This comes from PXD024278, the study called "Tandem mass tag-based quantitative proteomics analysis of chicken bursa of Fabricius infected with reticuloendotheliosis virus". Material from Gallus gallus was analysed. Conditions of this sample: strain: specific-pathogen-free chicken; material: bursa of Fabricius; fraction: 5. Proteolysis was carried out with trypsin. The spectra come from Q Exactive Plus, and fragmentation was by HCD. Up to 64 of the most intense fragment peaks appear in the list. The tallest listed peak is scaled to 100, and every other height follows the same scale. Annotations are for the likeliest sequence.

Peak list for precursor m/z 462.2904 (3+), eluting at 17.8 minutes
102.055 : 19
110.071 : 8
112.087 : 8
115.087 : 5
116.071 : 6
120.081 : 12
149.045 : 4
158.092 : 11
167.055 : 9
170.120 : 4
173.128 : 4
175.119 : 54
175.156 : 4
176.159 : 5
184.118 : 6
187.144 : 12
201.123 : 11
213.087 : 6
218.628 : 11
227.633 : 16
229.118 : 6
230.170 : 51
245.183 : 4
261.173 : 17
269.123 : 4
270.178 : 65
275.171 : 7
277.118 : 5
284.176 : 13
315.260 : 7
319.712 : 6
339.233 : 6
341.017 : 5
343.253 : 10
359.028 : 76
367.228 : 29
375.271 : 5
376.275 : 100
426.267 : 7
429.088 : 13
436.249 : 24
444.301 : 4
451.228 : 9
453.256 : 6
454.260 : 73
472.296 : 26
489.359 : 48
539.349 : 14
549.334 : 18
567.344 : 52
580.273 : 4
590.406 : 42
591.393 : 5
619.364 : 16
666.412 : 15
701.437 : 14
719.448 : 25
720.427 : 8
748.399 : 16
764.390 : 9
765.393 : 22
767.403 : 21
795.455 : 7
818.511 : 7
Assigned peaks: 376.275 = y1 +K(tmt) | 489.359 = y2 +L | 245.183 = y2^2 | 590.406 = y3 +T | 719.448 = y4 +E | 818.511 = y5 +V | 367.228 = b1 +(tmt)-H | 184.118 = b1^2 | 454.260 = b2 +S | 227.633 = b2^2 | 567.344 = b3 +I | 284.176 = b3^2 | 666.412 = b4 +V | 795.455 = b5 +E | 701.437 = y4-H2O | 436.249 = b2-H2O | 218.628 = b2-H2O^2 | 549.334 = b3-H2O | 275.171 = b3-H2O^2 | 339.233 = a1 | 426.267 = a2 | 539.349 = a3 | 173.128 = SI-CO internal | 201.123 = SI internal | 229.118 = VE internal | 102.055 = immonium E | 110.071 = immonium H | 230.170 = tag ion
Sequence: (tmt)-HSIVETLK(tmt) [very high, 99%]
Mass error: +0.2 ppm
Protein match: ATP-dependent RNA helicase DHX29 (DHX29, A0A8V0YU49)
Position in protein: 581-588
Protein's organism: Gallus gallus
Measured neutral mass: 1383.849 Da
Stretches of unproven order: none